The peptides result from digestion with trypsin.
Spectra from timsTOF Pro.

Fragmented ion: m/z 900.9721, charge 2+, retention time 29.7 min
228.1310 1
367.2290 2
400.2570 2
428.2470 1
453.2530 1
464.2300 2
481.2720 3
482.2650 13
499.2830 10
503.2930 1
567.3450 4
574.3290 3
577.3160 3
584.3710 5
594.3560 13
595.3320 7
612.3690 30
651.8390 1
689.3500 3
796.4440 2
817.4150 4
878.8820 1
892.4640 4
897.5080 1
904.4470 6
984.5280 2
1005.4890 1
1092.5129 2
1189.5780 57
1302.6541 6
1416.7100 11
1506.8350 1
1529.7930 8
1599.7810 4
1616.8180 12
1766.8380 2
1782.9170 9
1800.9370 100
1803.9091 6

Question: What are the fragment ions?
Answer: 367.2290 b4-H2O; 428.2470 internal ISLN; 481.2720 b5-H2O; 482.2650 b5-NH3; 499.2830 b5; 503.2930 y4; 574.3290 y5; 584.3710 a6; 594.3560 b6-H2O; 612.3690 b6; 651.8390 y12^2+; 689.3500 y6; 796.4440 b8; 817.4150 y7; 892.4640 precursor-NH3^2+; 897.5080 b9; 904.4470 y8; 984.5280 b10; 1005.4890 y9; 1092.5129 y10; 1189.5780 y11; 1302.6541 y12; 1416.7100 y13; 1529.7930 y14; 1599.7810 y15-NH3; 1616.8180 y15; 1800.9370 precursor

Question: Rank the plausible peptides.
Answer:
1. AISLNLPSTSQDAQISR: 99%

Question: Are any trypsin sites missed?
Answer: None present.

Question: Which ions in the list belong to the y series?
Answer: y4, y5, y6, y7, y8, y9, y10, y11, y12, y13, y14 and y15.

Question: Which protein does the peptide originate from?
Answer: t-SNARE coiled-coil homology domain-containing protein (PDIGIT_LOCUS1099, A0A9W4U5K3), residues 26 to 42.

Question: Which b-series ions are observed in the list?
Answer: b5, b6, b8, b9 and b10.